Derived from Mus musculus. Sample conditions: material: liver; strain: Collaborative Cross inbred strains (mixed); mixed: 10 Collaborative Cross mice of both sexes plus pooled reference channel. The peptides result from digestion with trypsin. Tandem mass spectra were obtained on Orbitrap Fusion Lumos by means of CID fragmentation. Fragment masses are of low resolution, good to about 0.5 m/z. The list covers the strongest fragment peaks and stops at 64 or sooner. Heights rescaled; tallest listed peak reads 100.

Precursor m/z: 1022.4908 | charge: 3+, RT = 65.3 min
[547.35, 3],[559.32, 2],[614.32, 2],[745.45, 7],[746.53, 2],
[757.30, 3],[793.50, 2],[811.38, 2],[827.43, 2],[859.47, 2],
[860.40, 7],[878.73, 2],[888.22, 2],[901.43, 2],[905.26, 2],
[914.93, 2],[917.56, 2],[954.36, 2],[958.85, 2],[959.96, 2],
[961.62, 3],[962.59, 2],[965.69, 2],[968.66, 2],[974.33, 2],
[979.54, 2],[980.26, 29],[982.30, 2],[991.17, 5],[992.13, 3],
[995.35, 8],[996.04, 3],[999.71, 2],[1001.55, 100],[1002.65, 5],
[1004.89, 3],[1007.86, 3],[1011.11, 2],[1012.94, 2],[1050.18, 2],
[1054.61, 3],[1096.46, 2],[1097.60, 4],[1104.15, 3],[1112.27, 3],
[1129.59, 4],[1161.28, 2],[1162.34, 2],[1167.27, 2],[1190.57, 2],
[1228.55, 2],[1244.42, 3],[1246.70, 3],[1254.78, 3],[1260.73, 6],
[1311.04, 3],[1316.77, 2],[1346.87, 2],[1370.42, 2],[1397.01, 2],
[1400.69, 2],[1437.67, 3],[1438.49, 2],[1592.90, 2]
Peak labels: y5 = 559.32; y7 = 745.45; y8 = 860.40; y17++ = 961.62; b3 = 547.35; b5 = 757.30; b6 = 917.56; y7 isotope = 746.53
Candidate: [+229.1629]-VSMPIC[+57.0215]VGATAM[+15.9949]QC[+57.0215]M[+15.9949]AHVDGELATVR - strong, 90%
Theoretical neutral mass: 3064.4475 Da
Intensity explained: 10%
Backbone bonds with an ion: 7 of 25
Source protein: 2-Hydroxyacid oxidase 1 (Hao1, Q9WU19)
Species: Mus musculus
Order not shown by the fragments: V1-M3, P4-I5, V7-A9, T10-V18, G20-E21, L22-R26